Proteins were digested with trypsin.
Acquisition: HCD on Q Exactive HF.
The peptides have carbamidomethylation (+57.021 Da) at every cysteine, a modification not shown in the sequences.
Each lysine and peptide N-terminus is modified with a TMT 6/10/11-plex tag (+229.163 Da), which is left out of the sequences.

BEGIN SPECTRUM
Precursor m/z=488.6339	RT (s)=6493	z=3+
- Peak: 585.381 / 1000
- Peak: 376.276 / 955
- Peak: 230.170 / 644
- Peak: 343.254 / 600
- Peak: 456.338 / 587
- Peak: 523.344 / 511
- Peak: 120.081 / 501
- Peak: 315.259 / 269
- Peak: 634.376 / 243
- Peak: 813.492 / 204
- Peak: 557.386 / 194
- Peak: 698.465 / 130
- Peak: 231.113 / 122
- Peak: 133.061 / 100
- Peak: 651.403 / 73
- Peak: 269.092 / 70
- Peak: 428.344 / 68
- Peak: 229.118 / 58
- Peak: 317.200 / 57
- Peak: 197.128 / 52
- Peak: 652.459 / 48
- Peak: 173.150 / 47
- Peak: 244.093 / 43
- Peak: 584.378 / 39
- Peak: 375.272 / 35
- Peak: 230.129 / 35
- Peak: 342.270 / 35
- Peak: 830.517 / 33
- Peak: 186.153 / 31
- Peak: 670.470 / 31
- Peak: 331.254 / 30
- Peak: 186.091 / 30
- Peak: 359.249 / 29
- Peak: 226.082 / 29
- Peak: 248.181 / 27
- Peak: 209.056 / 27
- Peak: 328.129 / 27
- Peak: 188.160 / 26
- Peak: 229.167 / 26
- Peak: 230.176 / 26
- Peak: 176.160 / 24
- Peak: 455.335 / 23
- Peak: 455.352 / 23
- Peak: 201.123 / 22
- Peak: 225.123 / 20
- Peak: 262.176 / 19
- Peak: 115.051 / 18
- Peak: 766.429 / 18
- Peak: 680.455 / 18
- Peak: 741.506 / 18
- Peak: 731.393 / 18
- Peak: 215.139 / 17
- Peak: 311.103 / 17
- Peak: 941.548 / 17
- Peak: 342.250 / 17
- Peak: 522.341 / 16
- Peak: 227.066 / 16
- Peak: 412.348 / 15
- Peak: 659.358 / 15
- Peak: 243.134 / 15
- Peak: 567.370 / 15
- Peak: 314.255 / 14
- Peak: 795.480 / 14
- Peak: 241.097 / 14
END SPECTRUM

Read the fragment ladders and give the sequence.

Precursor (3+) at m/z 488.6339: neutral mass 1462.880 Da.

The y ions, taken from the C-terminus, build up from water plus a proton (19.018):
y1 376.276: +357.258 = K(+229.16)
y2 523.344: +147.068 = F
y3 651.403: +128.059 = Q
y4 766.429: +115.026 = D
Step from the final y ion to the whole peptide (MH+): 697.46 = an unresolved gap

b series, read from the N-terminus, beginning at a proton (1.007):
b1 343.254: +342.247 = L/I with the terminal +229.16
b2 456.338: +113.084 = L/I
b3 585.381: +129.043 = E
b4 698.465: +113.084 = L/I
b5 813.492: +115.027 = D
b6 941.548: +128.056 = Q
(MH+ - H2O) less the final b ion: 504.33 = a gap, perhaps F + K(+229.16)

The peptide in the match is ILELDQFK, at 1462.880 Da by calculation. Caveat: nothing in these steps tells L from I.

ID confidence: 99%
Assigned peaks: 120.081: F immonium | 201.123: int(LD-CO) | 215.139: int(LE-CO) | 225.123: int(LE-H2O) | 229.118: int(LD) | 230.170: tag ion | 243.134: int(LE) | 244.093: int(DQ) | 262.176: y2++ | 315.259: a1 | 343.254: b1 | 359.249: y1-NH3 | 376.276: y1 | 428.344: a2 | 456.338: b2 | 523.344: y2 | 557.386: a3 | 567.370: b3-H2O | 585.381: b3 | 634.376: y3-NH3 | 651.403: y3 | 670.470: a4 | 680.455: b4-H2O | 698.465: b4 | 766.429: y4 | 795.480: b5-H2O | 813.492: b5 | 941.548: b6